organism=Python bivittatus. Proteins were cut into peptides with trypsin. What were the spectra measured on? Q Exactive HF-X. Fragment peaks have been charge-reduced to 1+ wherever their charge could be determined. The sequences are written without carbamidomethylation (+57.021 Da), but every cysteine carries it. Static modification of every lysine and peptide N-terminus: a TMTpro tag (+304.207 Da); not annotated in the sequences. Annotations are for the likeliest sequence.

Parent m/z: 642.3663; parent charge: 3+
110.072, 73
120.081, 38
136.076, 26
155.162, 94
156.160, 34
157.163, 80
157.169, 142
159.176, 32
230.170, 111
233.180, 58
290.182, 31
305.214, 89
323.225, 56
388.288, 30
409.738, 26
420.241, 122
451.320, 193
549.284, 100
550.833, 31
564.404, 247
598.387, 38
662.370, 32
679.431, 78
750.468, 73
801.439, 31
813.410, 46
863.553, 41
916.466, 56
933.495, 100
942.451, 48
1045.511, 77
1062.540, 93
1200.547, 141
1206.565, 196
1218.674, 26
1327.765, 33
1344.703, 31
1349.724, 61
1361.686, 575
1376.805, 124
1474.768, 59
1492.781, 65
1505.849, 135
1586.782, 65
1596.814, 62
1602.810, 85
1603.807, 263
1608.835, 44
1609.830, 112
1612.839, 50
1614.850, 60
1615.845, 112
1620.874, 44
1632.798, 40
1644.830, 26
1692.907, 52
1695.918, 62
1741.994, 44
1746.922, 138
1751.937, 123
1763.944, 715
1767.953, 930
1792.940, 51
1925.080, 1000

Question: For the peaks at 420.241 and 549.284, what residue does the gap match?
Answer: Between the peaks lies a gap of 129.043, matching glutamate (E), for which the residue mass is 129.043.

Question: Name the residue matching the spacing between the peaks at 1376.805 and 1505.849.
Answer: The two peaks differ by 129.044; this matches glutamate (E), residue mass 129.043.

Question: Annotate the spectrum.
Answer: 451.320: y1 +K, 564.404: y2 +L, 679.431: y3 +D, 750.468: y4 +A, 863.553: y5 +L, 1376.805: y9, 1505.849: y10 +E, 420.241: b1 +D, 549.284: b2 +E, 662.370: b3 +L, 409.738: b4^2 +R, 933.495: b5 +D, 1062.540: b6 +E, 1361.686: b9 +LAD, 1474.768: b10 +L, 801.439: b4-NH3, 916.466: b5-NH3, 1045.511: b6-NH3, 1925.080: prec, 305.214: intact tag

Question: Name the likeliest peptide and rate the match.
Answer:
#1 DELRDELADLK (confidence 99%)

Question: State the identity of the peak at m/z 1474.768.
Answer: At m/z 1474.768 the ion is b10, which denotes the first 10 residues (DELRDELADL), charge 1+.

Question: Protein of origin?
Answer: Leucine-rich repeat flightless-interacting protein 2 (LRRFIP2, A0A9F5ICL1), residues 501 to 511.